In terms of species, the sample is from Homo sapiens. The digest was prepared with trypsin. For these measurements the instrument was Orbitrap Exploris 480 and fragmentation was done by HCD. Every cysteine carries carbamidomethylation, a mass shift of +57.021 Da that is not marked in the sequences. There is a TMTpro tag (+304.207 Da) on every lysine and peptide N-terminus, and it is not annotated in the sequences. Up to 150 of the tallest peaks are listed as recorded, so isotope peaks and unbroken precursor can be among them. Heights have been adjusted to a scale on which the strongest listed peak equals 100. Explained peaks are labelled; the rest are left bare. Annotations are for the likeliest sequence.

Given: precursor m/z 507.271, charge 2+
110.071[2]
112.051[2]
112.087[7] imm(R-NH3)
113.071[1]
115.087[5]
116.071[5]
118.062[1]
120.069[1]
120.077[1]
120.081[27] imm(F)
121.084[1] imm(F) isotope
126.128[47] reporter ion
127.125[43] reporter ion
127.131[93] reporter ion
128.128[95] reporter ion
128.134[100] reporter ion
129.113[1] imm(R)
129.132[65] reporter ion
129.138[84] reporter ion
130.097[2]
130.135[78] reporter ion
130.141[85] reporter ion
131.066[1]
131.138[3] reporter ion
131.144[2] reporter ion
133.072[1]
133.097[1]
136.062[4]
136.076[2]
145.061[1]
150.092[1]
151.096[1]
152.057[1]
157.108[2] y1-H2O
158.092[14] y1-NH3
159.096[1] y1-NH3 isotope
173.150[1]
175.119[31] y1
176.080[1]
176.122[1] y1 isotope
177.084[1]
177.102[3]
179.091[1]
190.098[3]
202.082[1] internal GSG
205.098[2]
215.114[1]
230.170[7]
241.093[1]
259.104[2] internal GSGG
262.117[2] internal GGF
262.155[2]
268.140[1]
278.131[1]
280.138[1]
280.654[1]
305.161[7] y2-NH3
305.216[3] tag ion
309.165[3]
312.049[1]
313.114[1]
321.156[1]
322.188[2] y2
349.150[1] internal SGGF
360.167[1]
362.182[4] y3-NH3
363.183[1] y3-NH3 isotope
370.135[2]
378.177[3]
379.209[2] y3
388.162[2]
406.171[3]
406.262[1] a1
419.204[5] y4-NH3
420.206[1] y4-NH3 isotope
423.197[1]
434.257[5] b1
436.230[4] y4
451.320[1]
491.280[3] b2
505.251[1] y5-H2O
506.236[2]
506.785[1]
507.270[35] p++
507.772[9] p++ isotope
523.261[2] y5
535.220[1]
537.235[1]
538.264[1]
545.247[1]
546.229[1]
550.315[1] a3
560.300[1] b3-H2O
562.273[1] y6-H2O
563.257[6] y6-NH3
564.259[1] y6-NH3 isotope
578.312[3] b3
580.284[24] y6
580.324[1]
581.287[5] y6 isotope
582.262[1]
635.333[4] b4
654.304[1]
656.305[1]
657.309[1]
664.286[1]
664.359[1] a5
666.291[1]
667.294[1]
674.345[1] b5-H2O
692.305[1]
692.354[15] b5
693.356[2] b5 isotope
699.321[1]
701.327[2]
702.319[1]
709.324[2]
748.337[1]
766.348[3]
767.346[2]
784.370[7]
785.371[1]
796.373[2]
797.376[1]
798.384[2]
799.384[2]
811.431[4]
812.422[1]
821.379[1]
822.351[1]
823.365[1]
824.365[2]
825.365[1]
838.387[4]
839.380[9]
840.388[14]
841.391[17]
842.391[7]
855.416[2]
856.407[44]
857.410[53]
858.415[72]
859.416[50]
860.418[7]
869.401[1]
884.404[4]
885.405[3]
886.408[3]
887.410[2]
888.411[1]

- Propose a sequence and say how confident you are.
  EGSGGFR (almost certain, 99%)

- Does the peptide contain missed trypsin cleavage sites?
  None.

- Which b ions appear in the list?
  b1, b2, b3, b4 and b5.

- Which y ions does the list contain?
  y1, y2, y3, y4, y5 and y6.